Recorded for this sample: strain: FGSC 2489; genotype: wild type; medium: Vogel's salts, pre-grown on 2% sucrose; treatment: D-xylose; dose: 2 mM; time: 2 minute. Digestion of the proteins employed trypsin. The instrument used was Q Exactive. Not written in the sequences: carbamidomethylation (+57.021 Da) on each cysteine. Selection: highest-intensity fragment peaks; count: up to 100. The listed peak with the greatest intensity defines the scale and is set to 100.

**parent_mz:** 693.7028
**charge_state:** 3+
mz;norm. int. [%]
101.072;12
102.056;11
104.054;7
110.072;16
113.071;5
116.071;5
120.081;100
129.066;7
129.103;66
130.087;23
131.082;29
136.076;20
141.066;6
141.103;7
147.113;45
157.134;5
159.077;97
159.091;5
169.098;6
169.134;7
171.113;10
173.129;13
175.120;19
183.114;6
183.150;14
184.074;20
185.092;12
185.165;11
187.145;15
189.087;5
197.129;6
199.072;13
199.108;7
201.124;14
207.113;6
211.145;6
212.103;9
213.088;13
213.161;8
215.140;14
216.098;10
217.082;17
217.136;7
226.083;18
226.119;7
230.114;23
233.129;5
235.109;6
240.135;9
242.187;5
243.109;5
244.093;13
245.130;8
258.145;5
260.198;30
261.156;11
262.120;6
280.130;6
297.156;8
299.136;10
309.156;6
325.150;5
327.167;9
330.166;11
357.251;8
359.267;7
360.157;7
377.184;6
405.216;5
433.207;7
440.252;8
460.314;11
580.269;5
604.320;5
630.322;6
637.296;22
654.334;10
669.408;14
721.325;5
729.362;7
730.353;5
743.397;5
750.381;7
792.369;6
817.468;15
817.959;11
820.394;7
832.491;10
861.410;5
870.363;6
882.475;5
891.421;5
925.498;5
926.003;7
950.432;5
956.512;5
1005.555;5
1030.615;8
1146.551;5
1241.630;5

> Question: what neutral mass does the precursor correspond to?
M = (m/z − 1.00728) × 3 = 2078.087 Da.

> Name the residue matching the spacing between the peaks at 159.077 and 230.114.
Observed difference: 71.037. Matching residue: alanine (A). Residue mass: 71.037.

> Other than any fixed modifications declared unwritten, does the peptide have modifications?
No modification to report.

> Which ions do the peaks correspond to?
y1 +K (147.113), y2 +L (260.198), y3 +V (359.267), y4 +T (460.314), y7 +QLM (832.491), y14^2 (817.468), y16^2 +SE (925.498), b2 +TG (159.077), b3 +A (230.114), b9 (950.432), b11 +VP (1146.551), y1-H2O (129.103), y1-NH3 (130.087), y2-H2O (242.187), b2-H2O (141.066), b3-H2O (212.103), b4-H2O (299.136), a2 (131.082), internal-GAS (216.098), internal-PTQ-H2O (309.156), internal-PTQ (327.167), internal-PTQL (440.252), Imm-Q (101.072), Imm-E (102.056), Imm-M (104.054), Imm-F (120.081), y16^2+i (926.003)

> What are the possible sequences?
TGASESFNRVPTQLMTVLK (0.99)